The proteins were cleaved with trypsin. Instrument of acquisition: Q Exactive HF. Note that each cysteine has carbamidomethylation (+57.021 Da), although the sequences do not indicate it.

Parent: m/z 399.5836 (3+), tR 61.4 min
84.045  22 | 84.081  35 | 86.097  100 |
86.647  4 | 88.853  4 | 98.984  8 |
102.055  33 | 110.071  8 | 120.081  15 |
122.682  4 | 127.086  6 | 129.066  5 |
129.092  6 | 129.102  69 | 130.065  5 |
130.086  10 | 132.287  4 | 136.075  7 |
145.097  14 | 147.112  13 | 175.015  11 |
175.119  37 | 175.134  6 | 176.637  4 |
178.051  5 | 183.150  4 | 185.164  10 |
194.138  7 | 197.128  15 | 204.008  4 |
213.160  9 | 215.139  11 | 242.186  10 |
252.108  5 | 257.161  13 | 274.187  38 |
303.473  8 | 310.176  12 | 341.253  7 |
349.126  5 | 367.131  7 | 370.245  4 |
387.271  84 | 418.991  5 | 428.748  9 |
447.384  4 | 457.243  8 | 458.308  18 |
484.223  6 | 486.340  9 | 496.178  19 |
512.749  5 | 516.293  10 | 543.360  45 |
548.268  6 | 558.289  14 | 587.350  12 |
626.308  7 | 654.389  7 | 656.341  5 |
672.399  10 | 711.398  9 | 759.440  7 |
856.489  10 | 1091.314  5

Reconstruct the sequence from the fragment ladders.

The precursor m/z of 399.5836 at charge 3+ translates to a neutral mass of 1195.729 Da.

The y ions, taken from the C-terminus, build up from water plus a proton (19.018):
y1 175.119: +156.101 = R
y2 274.187: +99.068 = V
y3 387.271: +113.084 = L/I
y4 486.340: +99.069 = V
y5 543.360: +57.020 = G
y6 672.399: +129.039 = E
y7 759.440: +87.041 = S
y8 856.489: +97.049 = P
Last y ion to whole peptide (MH+): 340.25 = a gap that this step does not resolve

b series, N-terminal residue first, counted from a proton (1.007):
b2 242.186: +241.179 = maybe K + L/I; order not shown
b3 341.253: +99.067 = V
b ion 654.389: +313.136 = a gap that this step does not resolve
b ion 711.398: +57.009 = G

What the steps support is {241.179}VPSEGVLVR; they leave the rest open. Any L could be I.

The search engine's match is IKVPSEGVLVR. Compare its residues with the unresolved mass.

- IK: calculated 241.179, observed 241.179
Its calculated mass is 1195.729 Da, and the precursor gives 1195.729.

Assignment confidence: 0.98
Identified fragments: 84.045 [immonium E-H2O] | 84.081 [immonium K-NH3] | 86.097 [immonium L/I] | 102.055 [immonium E] | 175.119 [y1] | 185.164 [int(VL-CO)] | 194.138 [y3(2+)] | 197.128 [int(VP)] | 213.160 [int(VL)] | 242.186 [b2] | 257.161 [y2-NH3] | 274.187 [y2] | 341.253 [b3] | 370.245 [y3-NH3] | 387.271 [y3] | 428.748 [y8(2+)] | 486.340 [y4] | 543.360 [y5] | 654.389 [b6] | 672.399 [y6] | 711.398 [b7] | 759.440 [y7] | 856.489 [y8]